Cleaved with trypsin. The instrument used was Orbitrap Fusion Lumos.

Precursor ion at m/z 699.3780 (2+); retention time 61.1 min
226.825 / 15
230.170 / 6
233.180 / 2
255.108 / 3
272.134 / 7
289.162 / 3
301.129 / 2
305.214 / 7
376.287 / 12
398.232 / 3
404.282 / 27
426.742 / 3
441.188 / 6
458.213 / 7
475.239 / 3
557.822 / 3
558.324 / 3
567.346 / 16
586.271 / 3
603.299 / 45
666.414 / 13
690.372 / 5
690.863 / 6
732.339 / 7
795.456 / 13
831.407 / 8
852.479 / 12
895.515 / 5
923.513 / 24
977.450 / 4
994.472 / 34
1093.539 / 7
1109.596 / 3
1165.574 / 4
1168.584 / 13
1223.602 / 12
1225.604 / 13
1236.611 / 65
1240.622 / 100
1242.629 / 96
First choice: (+304.21)-VYVEGAWNR
Reliability: confident, 99%
PTMs: a TMTpro tag on the N-terminus; Mass error: -0.7 ppm; Explained intensity: 43%; Bonds covered: 7 of 8; Neutral mass: 1396.741 Da
Peak annotations:
226.825 / 15 ?
230.170 / 6 ?
233.180 / 2 ?
255.108 / 3 ?
272.134 / 7 y2-NH3
289.162 / 3 y2
301.129 / 2 WN internal
305.214 / 7 whole tag
376.287 / 12 a1
398.232 / 3 ?
404.282 / 27 b1
426.742 / 3 ?
441.188 / 6 ?
458.213 / 7 y3-NH3
475.239 / 3 y3
557.822 / 3 ?
558.324 / 3 ?
567.346 / 16 b2
586.271 / 3 y5-NH3
603.299 / 45 y5
666.414 / 13 b3
690.372 / 5 precursor-H2O^2
690.863 / 6 precursor-NH3^2
732.339 / 7 y6
795.456 / 13 b4
831.407 / 8 y7
852.479 / 12 b5
895.515 / 5 a6
923.513 / 24 b6
977.450 / 4 y8-NH3
994.472 / 34 y8
1093.539 / 7 ?
1109.596 / 3 b7
1165.574 / 4 ?
1168.584 / 13 ?
1223.602 / 12 ?
1225.604 / 13 ?
1236.611 / 65 ?
1240.622 / 100 ?
1242.629 / 96 ?